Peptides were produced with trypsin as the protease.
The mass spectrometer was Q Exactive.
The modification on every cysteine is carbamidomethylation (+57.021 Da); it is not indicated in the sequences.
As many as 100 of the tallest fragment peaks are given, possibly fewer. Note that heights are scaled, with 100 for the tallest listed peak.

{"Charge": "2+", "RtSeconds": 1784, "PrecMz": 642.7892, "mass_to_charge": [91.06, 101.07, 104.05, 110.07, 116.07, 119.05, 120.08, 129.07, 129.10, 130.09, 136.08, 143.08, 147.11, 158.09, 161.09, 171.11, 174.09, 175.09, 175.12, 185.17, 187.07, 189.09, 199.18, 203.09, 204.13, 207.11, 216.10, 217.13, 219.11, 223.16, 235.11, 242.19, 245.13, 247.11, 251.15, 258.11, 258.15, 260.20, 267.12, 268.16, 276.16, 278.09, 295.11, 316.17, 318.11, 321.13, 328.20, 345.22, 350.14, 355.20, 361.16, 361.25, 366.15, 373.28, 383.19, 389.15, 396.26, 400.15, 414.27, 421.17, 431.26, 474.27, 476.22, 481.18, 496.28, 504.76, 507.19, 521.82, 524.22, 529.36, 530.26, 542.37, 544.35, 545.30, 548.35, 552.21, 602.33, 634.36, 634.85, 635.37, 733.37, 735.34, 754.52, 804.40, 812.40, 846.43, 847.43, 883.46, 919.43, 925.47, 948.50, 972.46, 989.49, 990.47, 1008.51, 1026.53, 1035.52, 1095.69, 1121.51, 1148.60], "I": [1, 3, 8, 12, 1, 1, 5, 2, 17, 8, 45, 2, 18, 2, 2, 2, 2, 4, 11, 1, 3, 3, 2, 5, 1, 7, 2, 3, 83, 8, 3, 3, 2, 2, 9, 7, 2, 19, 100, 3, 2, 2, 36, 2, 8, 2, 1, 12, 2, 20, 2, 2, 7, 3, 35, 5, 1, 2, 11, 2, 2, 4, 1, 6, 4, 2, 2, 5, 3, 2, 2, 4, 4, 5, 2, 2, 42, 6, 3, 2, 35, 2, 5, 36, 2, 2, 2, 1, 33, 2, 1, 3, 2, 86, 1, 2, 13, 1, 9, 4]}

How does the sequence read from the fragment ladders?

The 2+ precursor ion, m/z 642.7892, has neutral mass 1283.564 Da.

y series | from C-terminus | start H2O + H+ (19.018):
y1 175.12: +156.10 = R
y3 345.22: +170.10 = possibly A + V, or G + L/I (order not shown)
y4 474.27: +129.05 = E
y5 545.30: +71.03 = A
y6 602.33: +57.03 = G
y7 733.37: +131.04 = M
y8 804.40: +71.03 = A
y9 919.43: +115.03 = a gap consistent with D
y10 990.47: +71.04 = A
y11 1121.51: +131.04 = M
Gap between the last y ion and the whole peptide (MH+): 163.06 = Y

Here is the b series, read from the N-terminus and starting from a proton (1.007):
b2 295.11: +294.10 = possibly F + M(+15.99), or M + Y (order not shown)
b3 366.15: +71.04 = A
b4 481.18: +115.03 = a gap consistent with D
b5 552.21: +71.03 = A

These steps get as far as YMA[115.03 Da]AMGAE[170.10 Da]R, leaving the gaps open.

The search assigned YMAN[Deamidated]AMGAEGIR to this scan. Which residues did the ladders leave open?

115.03 Da is N[Deamidated], whose residues add up to 115.027.
170.10 Da is GI, whose residues add up to 170.106.
Peptide mass: 1283.564 Da (calculated).

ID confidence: 0.99
Peak identities:
| m/z | ion |
|---|---|
| 267.12 | a2 |
| 990.47 | y10 |
| 136.08 | imm Y |
| 602.33 | y6 |
| 295.11 | b2 |
| 804.40 | y8 |
| 733.37 | y7 |
| 919.43 | y9 |
| 345.22 | y3 |
| 175.12 | y1 |
| 1121.51 | y11 |
| 318.11 | internal MAN[Deamidated] |
| 104.05 | imm M |
| 258.11 | internal AN[Deamidated]A |
| 366.15 | b3 |
| 481.18 | b4 |
| 389.15 | internal MAN[Deamidated]A |
| 203.09 | internal MA |
| 545.30 | y5 |
| 474.27 | y4 |
| 175.09 | internal MA-CO |
| 187.07 | internal AN[Deamidated] |
| 101.07 | internal GA-CO |
| 972.46 | y10-H2O |
| 524.22 | a5 |
| 552.21 | b5 |
| 171.11 | internal GI |
| 158.09 | y1-NH3 |
| 129.07 | internal GA |
| 328.20 | y3-NH3 |